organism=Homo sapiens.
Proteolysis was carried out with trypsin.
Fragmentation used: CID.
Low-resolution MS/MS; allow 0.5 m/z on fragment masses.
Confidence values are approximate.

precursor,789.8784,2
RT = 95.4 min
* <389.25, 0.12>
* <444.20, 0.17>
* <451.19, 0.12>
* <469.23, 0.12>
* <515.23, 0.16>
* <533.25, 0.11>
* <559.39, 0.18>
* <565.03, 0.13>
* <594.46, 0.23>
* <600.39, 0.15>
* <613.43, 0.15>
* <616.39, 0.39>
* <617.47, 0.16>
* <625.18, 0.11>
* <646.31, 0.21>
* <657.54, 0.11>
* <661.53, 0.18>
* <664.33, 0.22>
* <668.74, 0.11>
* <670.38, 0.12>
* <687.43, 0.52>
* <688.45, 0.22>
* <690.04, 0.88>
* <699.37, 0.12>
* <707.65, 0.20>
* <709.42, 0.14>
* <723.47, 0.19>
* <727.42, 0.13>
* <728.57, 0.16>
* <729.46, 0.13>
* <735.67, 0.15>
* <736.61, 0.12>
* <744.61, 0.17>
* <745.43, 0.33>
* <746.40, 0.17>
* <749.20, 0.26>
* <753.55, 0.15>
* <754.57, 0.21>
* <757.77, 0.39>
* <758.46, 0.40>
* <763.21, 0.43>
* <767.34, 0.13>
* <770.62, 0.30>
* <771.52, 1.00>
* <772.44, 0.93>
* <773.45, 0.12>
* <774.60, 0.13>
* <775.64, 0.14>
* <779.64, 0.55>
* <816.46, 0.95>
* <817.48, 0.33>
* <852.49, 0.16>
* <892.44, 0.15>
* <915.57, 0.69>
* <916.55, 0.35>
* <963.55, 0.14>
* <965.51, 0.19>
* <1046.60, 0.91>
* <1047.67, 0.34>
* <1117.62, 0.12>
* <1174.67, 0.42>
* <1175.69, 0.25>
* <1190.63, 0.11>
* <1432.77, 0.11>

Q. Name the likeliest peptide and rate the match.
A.
- AEGM(ox)GAMVEAGGLLEK | 99%

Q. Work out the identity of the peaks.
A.
mz,ion
389.25,y_3
559.39,y_5
616.39,y_6
687.43,y_7
816.46,y_8
915.57,y_9
1046.60,y_10
1117.62,y_11
1174.67,y_12
661.53,y_13^2+
690.04,y_14^2+
754.57,y_15^2+
533.25,b_6
664.33,b_7
763.21,b_8
892.44,b_9
963.55,b_10
1190.63,b_13
1432.77,b_15
670.38,y_7-NH3
444.20,b_5-H2O
515.23,b_6-H2O
646.31,b_7-H2O
745.43,b_8-H2O or y_15-H2O^2+
617.47,y_6 isotope
688.45,y_7 isotope
817.48,y_8 isotope
916.55,y_9 isotope
1047.67,y_10 isotope
1175.69,y_12 isotope

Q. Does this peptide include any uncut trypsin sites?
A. None present.

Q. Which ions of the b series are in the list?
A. b6, b7, b8, b9, b10, b13 and b15.

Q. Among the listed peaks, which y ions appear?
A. y3, y5, y6, y7, y8, y9, y10, y11, y12, y13, y14 and y15.